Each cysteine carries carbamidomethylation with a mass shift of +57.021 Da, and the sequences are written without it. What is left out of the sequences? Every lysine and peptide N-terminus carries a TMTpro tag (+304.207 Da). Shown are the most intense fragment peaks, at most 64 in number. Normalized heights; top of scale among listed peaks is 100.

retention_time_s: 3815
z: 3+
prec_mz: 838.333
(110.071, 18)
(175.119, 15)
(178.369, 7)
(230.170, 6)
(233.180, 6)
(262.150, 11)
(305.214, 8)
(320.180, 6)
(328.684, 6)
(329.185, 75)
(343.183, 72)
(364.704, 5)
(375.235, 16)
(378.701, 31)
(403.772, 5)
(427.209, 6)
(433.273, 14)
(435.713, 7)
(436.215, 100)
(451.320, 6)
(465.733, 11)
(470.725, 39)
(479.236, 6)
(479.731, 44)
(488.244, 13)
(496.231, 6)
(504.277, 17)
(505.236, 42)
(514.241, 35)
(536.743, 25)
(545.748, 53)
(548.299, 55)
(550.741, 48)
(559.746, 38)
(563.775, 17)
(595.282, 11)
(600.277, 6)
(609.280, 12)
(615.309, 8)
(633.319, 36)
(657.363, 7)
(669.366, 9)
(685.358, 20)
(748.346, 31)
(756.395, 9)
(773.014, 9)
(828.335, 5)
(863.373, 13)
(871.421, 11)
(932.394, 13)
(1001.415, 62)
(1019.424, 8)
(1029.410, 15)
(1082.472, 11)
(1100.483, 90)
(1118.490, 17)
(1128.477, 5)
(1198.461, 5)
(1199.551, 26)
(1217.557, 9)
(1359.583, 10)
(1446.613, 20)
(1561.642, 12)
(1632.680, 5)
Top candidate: QDHADSCVVS(ph)S(ph)DDEELSR
ID confidence: tentative
Also possible: QDHADS(ph)CVVSS(ph)DDEELSR (doubtful)
The doubt is over which residue is modified.
Source protein: E3 ubiquitin-protein ligase RNF4 (Rnf4, Q9QZS2)
Taxon: Mus musculus
Neutral mass: 2511.977 Da
What each peak is for the first candidate:
m/z 436.22: b5++
m/z 1100.48: b7-H2O+
m/z 343.18: b3++
m/z 548.30: b2+
m/z 550.74: b7-H2O++
m/z 479.73: b6++
m/z 470.73: b6-H2O++
m/z 559.75: b7++
m/z 633.32: y5+
m/z 378.70: b4++
m/z 748.35: y6+
m/z 1199.55: b8-H2O+
m/z 685.36: b3+
m/z 110.07: imm H
m/z 1118.49: b7+
m/z 504.28: y4+
m/z 375.24: y3+
m/z 175.12: y1+
m/z 433.27: b1+
m/z 863.37: y7+
m/z 932.39: y8-H3PO4+
m/z 609.28: b8++
m/z 262.15: y2+
m/z 871.42: b5+
m/z 756.40: b4+
m/z 1217.56: b8+
m/z 305.21: cleaved tag
m/z 615.31: y5-H2O+
m/z 657.36: a3+
m/z 600.28: b8-H2O++
m/z 427.21: b5-H2O++
m/z 1198.46: y10-H3PO4+

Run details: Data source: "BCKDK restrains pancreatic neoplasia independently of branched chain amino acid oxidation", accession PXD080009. Species of origin: Mus musculus. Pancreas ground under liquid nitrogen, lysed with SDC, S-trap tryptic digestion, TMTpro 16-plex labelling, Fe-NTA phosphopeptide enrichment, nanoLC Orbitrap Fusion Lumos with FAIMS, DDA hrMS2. Recorded for this sample: material: pancreas tissue; extract: phosphopeptide enrichment (Fe-NTA). The proteins had been digested by trypsin. The instrument in this experiment was Orbitrap Fusion Lumos; ions were fragmented by HCD.